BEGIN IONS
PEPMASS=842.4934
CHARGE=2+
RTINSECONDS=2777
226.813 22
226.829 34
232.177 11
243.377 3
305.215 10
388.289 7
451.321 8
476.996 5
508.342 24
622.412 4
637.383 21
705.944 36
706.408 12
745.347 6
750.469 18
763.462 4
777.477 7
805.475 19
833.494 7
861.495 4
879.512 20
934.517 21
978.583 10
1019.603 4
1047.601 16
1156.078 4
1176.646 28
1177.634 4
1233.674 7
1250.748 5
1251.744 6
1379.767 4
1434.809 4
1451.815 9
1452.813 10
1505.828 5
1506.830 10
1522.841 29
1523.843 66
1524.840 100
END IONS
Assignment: TGDK(tmtpro)VELEGK(tmtpro)
Confidence: near certain, 99%
Modified residues: a TMTpro tag on K4 and a TMTpro tag on K10 | Monoisotopic mass: 1682.9700 Da | Precursor mass error: +1.3 ppm | Explained intensity: 44% | Order not shown by the fragments: T1-G2
Fragment annotation: {"451.321": "y1 +K(tmtpro)", "508.342": "y2 +G", "637.383": "y3 +E", "750.469": "y4 +L", "879.512": "y5 +E", "978.583": "y6 +V", "705.944": "y7(2+) +K(tmtpro)", "763.462": "y8(2+) +D", "706.408": "b4", "805.475": "b5 +V", "934.517": "b6 +E", "1047.601": "b7 +L", "1176.646": "b8 +E", "1233.674": "b9 +G", "861.495": "y5-H2O", "777.477": "a5", "1019.603": "a7", "833.494": "precursor-H2O(2+)", "305.215": "tag ion"}

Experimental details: enzyme=trypsin. The mass spectrometer used for acquisition was Orbitrap Fusion Lumos.